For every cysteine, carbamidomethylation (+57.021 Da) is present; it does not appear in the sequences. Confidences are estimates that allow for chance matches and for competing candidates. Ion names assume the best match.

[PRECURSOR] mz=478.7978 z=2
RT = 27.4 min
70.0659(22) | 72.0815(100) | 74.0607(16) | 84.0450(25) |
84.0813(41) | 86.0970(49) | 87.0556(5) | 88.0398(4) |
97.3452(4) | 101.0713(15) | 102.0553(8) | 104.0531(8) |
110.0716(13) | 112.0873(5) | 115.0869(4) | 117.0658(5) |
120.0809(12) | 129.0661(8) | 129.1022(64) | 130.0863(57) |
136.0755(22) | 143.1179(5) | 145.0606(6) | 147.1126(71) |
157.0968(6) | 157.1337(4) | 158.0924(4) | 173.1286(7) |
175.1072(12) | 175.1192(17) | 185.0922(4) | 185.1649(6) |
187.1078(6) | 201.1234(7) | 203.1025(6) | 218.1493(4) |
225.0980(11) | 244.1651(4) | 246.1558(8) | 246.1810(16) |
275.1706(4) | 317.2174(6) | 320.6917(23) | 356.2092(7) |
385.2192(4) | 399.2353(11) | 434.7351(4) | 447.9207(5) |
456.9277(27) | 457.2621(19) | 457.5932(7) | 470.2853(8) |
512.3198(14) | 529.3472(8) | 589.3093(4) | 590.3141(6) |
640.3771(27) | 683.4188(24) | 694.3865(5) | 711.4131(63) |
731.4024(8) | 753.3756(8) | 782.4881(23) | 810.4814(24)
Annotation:
147.1126: y1 +K
246.1810: y2 +V
317.2174: y3 +A
399.2353: b3 +RLE
512.3198: b4 +L
640.3771: b5 +Q
320.6917: b5^2+
711.4131: b6 +A
356.2092: b6^2+
810.4814: b7 +V
129.1022: y1-H2O
130.0863: y1-NH3
694.3865: b6-NH3
683.4188: a6
782.4881: a7
470.2853: parent-NH3^2+
72.0815: imm V
84.0450: imm E-H2O
84.0813: imm K-NH3
86.0970: imm L/I
101.0713: imm Q
102.0553: imm E
112.0873: imm R-NH3
Proposed sequence: RLELQAVK
Estimated confidence: 0.99
Mods: none
Molecular formula: C42H77N13O12
Intensity explained: 67%
Backbone bonds with an ion: 5 of 7
Precursor neutral mass: 955.581 Da
Stretches of unproven order: R1-E3

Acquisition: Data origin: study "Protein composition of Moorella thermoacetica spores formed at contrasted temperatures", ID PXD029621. Origin (species): Moorella thermoacetica ATCC 39073. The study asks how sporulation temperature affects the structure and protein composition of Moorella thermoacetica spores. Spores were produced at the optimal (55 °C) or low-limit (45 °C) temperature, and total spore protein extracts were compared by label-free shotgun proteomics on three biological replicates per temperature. Recorded for this sample: strain: ATCC 39073; material: spores; treatment: sporulation at 55 °C; medium: meat liver agar; extract: total spore protein extract. Proteolysis: trypsin. Precursors were fragmented using HCD; instrument: Exactive Plus.